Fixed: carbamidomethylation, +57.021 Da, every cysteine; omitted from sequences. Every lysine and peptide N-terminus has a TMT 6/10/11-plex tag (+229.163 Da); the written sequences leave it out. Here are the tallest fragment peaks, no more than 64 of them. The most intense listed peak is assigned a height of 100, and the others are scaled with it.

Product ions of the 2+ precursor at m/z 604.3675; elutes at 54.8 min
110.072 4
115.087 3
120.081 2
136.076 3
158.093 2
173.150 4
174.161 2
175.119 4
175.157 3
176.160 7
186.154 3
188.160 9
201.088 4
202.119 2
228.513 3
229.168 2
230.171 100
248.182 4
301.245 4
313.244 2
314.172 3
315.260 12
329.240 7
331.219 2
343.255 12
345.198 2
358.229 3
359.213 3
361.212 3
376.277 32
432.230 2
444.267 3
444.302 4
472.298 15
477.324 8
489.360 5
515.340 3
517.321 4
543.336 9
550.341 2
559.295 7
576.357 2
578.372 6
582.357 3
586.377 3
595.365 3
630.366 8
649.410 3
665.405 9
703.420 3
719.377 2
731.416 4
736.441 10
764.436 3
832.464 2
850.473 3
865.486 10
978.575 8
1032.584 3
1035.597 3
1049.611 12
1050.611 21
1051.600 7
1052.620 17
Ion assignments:
376.28	y1
477.32	y2
578.37	y3
665.41	y4
736.44	y5
865.49	y6
343.26	b1
472.30	b2
543.34	b3
630.37	b4
731.42	b5
832.46	b6
315.26	a1
444.30	a2
515.34	a3
703.42	a5
595.37	prec-H2O++
230.17	intact tag
Peptide candidates: {"LEASTTK": "very strong"}
Modifications: only the fixed ones
Error: -1.7 ppm
Matched intensity: 55%
Bonds covered: 6 of 6
Protein match: Cystathionine beta-synthase (CYS4, P32582)
Neutral mass: 1206.720 Da
Order taken from the database: none

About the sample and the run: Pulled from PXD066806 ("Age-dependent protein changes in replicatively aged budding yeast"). Sample from Saccharomyces cerevisiae. The sample: strain: BY4743 (diploid); material: isolated nuclei. The protease used was trypsin. Spectra from Q Exactive.